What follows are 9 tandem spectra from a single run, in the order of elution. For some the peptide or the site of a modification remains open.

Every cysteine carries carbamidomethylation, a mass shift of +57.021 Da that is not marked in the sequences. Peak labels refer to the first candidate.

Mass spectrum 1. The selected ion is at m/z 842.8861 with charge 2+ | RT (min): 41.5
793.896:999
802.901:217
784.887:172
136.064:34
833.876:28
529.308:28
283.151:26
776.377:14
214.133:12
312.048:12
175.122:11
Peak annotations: 175.12 y1 | 529.31 y5 | 214.13 b2 | 283.15 b3-H3PO4 | 793.90 precursor-H3PO4(2+) | 833.88 precursor-H2O(2+)
Rank 1: RGS[Phospho]LCATCGLPVTGR 75%; alternatively RGSLCAT[Phospho]CGLPVTGR 10%

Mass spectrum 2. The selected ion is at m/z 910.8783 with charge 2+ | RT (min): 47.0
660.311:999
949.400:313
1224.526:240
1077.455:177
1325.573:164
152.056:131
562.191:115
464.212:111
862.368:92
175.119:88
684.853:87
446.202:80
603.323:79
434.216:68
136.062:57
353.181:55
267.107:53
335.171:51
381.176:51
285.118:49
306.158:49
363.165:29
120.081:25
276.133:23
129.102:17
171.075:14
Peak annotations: 175.12 y1 | 306.16 y2 | 434.22 y3 | 660.31 y5 | 862.37 y7 | 949.40 y8 | 1077.46 y9 | 1224.53 y10 | 1325.57 y11 | 285.12 b3-H3PO4 | 276.13 int FQ | 363.17 int FQS | 464.21 int TFQS | 120.08 immonium F
Rank 1: QSS[Phospho]LTFQSSDPEQMR 50%; alternatively QS[Phospho]SLTFQSSDPEQMR 45%

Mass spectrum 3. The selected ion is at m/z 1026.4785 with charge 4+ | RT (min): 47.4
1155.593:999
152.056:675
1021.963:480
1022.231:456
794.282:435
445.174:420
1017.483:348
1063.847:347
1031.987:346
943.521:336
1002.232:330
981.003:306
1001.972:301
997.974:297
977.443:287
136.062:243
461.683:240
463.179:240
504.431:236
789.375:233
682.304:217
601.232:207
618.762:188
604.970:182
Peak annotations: 943.52 y9 | 1155.59 y11 | 1031.99 y19(2+) | 463.18 b4 | 445.17 b4-H2O | 1001.97 precursor-H3PO4(4+) | 1021.96 precursor-H2O(4+) | 1022.23 precursor-NH3(4+) | 1002.23 precursor-H3PO4(4+) 13C
Rank 1: ETMTIENPKLEDTAGDTGHSSLEAPRS[Phospho]PDTLAPVASER 40%; alternatively ETMTIENPKLEDTAGDTGHSS[Phospho]LEAPRSPDTLAPVASER 5%; alternatively ETMTIENPKLEDTAGDTGHS[Phospho]SLEAPRSPDTLAPVASER 5%

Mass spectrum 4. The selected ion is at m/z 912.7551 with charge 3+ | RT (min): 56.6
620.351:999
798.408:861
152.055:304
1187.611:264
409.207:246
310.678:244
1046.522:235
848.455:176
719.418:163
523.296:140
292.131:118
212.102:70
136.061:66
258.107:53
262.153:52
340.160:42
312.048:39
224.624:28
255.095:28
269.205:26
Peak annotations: 523.30 y5 | 262.15 y5(2+) | 620.35 y6 | 310.68 y6(2+) | 719.42 y7 | 848.46 y8 | 1187.61 y11 | 798.41 y15(2+) | 258.11 b2 | 212.10 int PN | 340.16 int PNQ | 409.21 int PPVD
Rank 1: EQFDTLT[Phospho]PEPPVDPNQEVPPGPPR 75%; alternatively EQFDT[Phospho]LTPEPPVDPNQEVPPGPPR 15%

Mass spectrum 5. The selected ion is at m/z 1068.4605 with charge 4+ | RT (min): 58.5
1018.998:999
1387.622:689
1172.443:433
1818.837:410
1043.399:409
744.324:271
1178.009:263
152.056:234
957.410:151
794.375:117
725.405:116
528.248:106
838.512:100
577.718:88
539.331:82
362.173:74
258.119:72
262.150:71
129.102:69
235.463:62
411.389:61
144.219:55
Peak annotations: 262.15 y2 | 528.25 y4 | 744.32 y6 | 539.33 b5 | 725.41 b6 | 1818.84 b16 | 1043.40 y9-H3PO4 | 1172.44 y10-H3PO4 | 1178.01 y21-H3PO4(2+)
Rank 1: RPTLAWLEDSSSCSDIPKLEGDSDDLLEDS[Phospho]DSEEHSR 55%

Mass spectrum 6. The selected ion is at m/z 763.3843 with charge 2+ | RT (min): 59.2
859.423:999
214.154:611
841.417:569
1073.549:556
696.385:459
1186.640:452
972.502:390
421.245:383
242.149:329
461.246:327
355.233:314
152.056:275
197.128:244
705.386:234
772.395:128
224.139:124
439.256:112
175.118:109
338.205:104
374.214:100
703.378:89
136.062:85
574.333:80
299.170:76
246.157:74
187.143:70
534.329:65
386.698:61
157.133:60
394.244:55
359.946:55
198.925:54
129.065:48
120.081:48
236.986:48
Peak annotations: 175.12 y1 | 246.16 y2 | 374.21 y3 | 461.25 y4 | 574.33 y5 | 703.38 y6 | 242.15 b2 | 355.23 b3 | 772.40 y7-H3PO4 | 386.70 y7-H3PO4(2+) | 859.42 y8-H3PO4 | 972.50 y9-H3PO4 | 1073.55 y10-H3PO4 | 1186.64 y11-H3PO4 | 224.14 b2-H2O | 338.21 b3-NH3 | 439.26 b4-NH3 | 214.15 a2
Rank 1: QLLTLSS[Phospho]ELSQAR 95%
Modified residues: phosphorylation on S7
Chemical formula: C61H109N18O25P
Matched intensity: 64%
Order taken from the database: Q1-L2, T4-S7

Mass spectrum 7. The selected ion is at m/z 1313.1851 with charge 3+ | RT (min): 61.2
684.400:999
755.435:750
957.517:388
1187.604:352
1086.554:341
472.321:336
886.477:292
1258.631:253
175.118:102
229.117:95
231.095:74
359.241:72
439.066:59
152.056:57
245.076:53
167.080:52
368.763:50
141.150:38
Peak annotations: 175.12 y1 | 359.24 y3 | 472.32 y4 | 684.40 y6 | 755.44 y7 | 886.48 y8 | 957.52 y9 | 1086.55 y10 | 1187.60 y11 | 1258.63 y12 | 229.12 b2 | 231.10 int TE | 245.08 int DE
Rank 1: IDEPST[Phospho]PYHSM[Oxidation]MGDDEDACSDTEATEAMAPDILAR 30%; alternatively IDEPS[Phospho]TPYHSM[Oxidation]MGDDEDACSDTEATEAMAPDILAR 15%; alternatively IDEPS[Phospho]TPYHSMM[Oxidation]GDDEDACSDTEATEAMAPDILAR 15%; alternatively IDEPSTPYHSM[Oxidation]MGDDEDACS[Phospho]DTEATEAMAPDILAR 10%

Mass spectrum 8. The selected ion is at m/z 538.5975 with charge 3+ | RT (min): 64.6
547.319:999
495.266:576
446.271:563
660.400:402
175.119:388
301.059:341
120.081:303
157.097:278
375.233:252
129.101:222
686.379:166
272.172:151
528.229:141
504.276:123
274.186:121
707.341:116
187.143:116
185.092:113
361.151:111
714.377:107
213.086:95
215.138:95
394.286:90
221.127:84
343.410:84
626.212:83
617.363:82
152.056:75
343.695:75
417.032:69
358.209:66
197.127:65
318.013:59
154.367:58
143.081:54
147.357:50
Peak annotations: 175.12 y1 | 375.23 y3 | 446.27 y4 | 547.32 y5 | 660.40 y6 | 215.14 b2 | 626.21 b5 | 358.21 y3-NH3 | 197.13 b2-H2O | 528.23 b5-H3PO4 | 187.14 a2
Rank 1: ITES[Phospho]DLSQLTASIR 65%; alternatively ITESDLS[Phospho]QLTASIR 25%; alternatively IT[Phospho]ESDLSQLTASIR 10%

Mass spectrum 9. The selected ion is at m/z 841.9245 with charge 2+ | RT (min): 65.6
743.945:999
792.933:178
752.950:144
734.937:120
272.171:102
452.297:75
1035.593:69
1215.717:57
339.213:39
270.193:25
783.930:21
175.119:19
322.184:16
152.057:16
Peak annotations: 175.12 y1 | 272.17 y2 | 270.19 b2 | 1035.59 y10-H3PO4 | 339.21 b3-H3PO4 | 452.30 b4-H3PO4 | 792.93 precursor-H3PO4(2+)
Rank 1: RLS[Phospho]LPGLLSQVS[Phospho]PR 75%; alternatively RLS[Phospho]LPGLLS[Phospho]QVSPR 15%

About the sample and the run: Sample source (organism): Homo sapiens. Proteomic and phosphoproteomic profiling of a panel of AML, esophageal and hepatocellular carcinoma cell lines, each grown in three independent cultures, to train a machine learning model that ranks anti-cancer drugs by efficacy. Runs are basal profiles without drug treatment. Peptides were produced with trypsin as the protease. The instrument was Q Exactive Plus.